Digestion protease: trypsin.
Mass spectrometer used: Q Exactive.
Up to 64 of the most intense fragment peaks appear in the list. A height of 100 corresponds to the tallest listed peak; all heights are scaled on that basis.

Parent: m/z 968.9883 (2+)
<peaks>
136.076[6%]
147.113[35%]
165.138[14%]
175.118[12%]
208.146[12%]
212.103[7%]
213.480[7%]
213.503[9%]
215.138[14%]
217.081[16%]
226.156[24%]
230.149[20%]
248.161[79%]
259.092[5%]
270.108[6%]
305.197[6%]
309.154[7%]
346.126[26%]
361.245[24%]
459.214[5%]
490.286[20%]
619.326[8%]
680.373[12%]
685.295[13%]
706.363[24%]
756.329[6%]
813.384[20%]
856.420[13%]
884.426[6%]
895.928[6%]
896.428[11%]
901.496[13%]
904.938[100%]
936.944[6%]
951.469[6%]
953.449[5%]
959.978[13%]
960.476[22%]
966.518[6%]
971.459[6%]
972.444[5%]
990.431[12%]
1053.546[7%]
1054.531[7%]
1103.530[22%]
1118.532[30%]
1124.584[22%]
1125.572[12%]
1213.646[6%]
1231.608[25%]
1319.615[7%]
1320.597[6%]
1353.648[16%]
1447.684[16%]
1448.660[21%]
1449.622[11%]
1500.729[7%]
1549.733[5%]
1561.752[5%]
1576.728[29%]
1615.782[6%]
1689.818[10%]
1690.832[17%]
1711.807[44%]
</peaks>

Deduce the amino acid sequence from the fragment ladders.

The uncharged mass of the precursor at m/z 968.9883 (2+) is 1935.962 Da.

y ions: C-terminus first, starting mass water plus a proton (19.018):
y1 147.113: +128.095 = K
y2 248.161: +101.048 = T
y3 361.245: +113.084 = L/I
y4 490.286: +129.041 = E
y5 619.326: +129.040 = E
y6 706.363: +87.037 = S
y8 966.518: +260.155 = a gap that fits F + L/I (order open)
y9 1053.546: +87.028 = S
y10 1124.584: +71.038 = A
y12 1353.648: +229.064 = a gap that fits D + N (order open)
y13 1500.729: +147.081 = F
y15 1711.807: +211.078 = a gap that fits N + P (order open)
Mass difference, last y ion to MH+: 225.16 = a gap that fits K + P (order open)

In the b series, reading runs from the N-terminus and begins at a proton (1.007):
b2 226.156: +225.149 = a gap that fits K + P (order open)
b? 813.384: +587.228 = a gap, not read here
b? 884.426: +71.042 = A
b? 971.459: +87.033 = S
b? 1118.532: +147.073 = F
b? 1231.608: +113.076 = L/I
b? 1447.684: +216.076 = a gap that fits D + T, or E + S (order open)
b? 1576.728: +129.044 = E
b? 1689.818: +113.090 = L/I
Remainder from the last b ion to MH+ minus water: 229.14 = a gap that fits K + T (order open)

Result: <225.149><211.078>F<229.064>ASFLSEELTK, incomplete where a mass is shown. L is written for L/I.

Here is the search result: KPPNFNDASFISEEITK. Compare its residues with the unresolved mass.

KP weighs 225.148, for the gap of 225.149.
PN weighs 211.096, for the gap of 211.078.
ND weighs 229.070, for the gap of 229.064.
Its calculated mass is 1935.958 Da, and the precursor gives 1935.962.

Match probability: 99%
Peak assignments: 147.113 (y1), 248.161 (y2), 361.245 (y3), 490.286 (y4), 619.326 (y5), 706.363 (y6), 966.518 (y8), 1053.546 (y9), 1124.584 (y10), 1353.648 (y12), 1500.729 (y13), 1711.807 (y15), 856.420 (y15++), 904.938 (y16++), 226.156 (b2), 813.384 (b7), 884.426 (b8), 971.459 (b9), 1118.532 (b10), 1231.608 (b11), 1447.684 (b13), 1576.728 (b14), 1689.818 (b15), 895.928 (b16++), 230.149 (y2-H2O), 896.428 (y16-NH3++), 208.146 (b2-H2O), 305.197 (b3-H2O), 953.449 (b9-H2O), 959.978 (p-H2O++), 960.476 (p-NH3++), 212.103 (int(PN)), 215.138 (int(IT)), 217.081 (int(SE)), 259.092 (int(EE)), 309.154 (int(PPN)), 346.126 (int(SEE)), 685.295 (int(PPNFND)), 1690.832 (b15 13C)